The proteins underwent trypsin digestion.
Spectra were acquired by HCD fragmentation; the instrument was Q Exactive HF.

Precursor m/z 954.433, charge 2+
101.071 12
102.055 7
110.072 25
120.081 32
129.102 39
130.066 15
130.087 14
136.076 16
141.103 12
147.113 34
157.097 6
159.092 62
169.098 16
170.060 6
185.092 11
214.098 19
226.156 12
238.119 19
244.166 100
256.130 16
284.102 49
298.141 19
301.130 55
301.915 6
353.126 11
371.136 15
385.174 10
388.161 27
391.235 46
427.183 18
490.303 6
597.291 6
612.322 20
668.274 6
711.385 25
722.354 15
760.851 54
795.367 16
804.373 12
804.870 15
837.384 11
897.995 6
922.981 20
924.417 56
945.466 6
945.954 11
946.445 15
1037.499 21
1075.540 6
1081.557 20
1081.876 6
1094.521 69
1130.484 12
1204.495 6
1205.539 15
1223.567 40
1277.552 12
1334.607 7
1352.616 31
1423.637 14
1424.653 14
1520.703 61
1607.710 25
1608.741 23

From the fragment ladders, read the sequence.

A neutral mass of 1906.851 Da follows from the precursor at m/z 954.433 with charge 2+.

y-ion ladder, read starting at the C-terminus, from H2O plus a proton (19.018):
y1 147.113: +128.095 = K
y2 244.166: +97.053 = P
y3 391.235: +147.069 = F
y4 490.303: +99.068 = V
y6 722.354: +232.051 = a gap, perhaps C + E
y7 837.384: +115.030 = D
y8 924.417: +87.033 = S
y9 1037.499: +113.082 = L/I
y10 1094.521: +57.022 = G
y11 1223.567: +129.046 = E
y12 1352.616: +129.049 = E
y13 1423.637: +71.021 = A
y14 1520.703: +97.066 = P
Last y ion to MH+: 387.16 = an unresolved gap

From a start of one proton (1.007), the b ions read from the N-terminal end:
b2 301.130: +300.123 = a gap, perhaps H + Y, or N + W
b3 388.161: +87.031 = S

From these steps alone: {300.123}SPAEEGLSD{232.051}VFPK. Each L may be isoleucine.

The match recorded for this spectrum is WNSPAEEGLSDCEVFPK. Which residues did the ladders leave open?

WN weighs 300.122, for the gap of 300.123.
CE weighs 232.052, for the gap of 232.051.
The whole peptide comes to 1906.841 Da, against 1906.851 measured.

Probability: 0.99
Peak annotations: 147.113 y1 +K, 244.166 y2 +P, 391.235 y3 +F, 490.303 y4 +V, 722.354 y6 +CE, 837.384 y7 +D, 924.417 y8 +S, 1037.499 y9 +L, 1094.521 y10 +G, 1223.567 y11 +E, 1352.616 y12 +E, 1423.637 y13 +A, 1520.703 y14 +P, 760.851 y14 2+, 1607.710 y15 +S, 804.373 y15 2+, 301.130 b2 +WN, 388.161 b3 +S, 129.102 y1-H2O, 130.087 y1-NH3, 226.156 y2-H2O, 1205.539 y11-H2O, 1334.607 y12-H2O, 795.367 y15-H2O 2+, 284.102 b2-NH3, 371.136 b3-NH3, 668.274 b6-NH3, 141.103 int. PA-CO, 157.097 int. SP-CO, 169.098 int. PA, 185.092 int. SP, 238.119 int. SPA-H2O, 256.130 int. SPA, 298.141 int. PAE, 385.174 int. SPAE, 427.183 int. PAEE, 597.291 int. PAEEGL, 102.055 imm(E), 120.081 imm(F), 159.092 imm(W), 804.870 y15 2+ iso1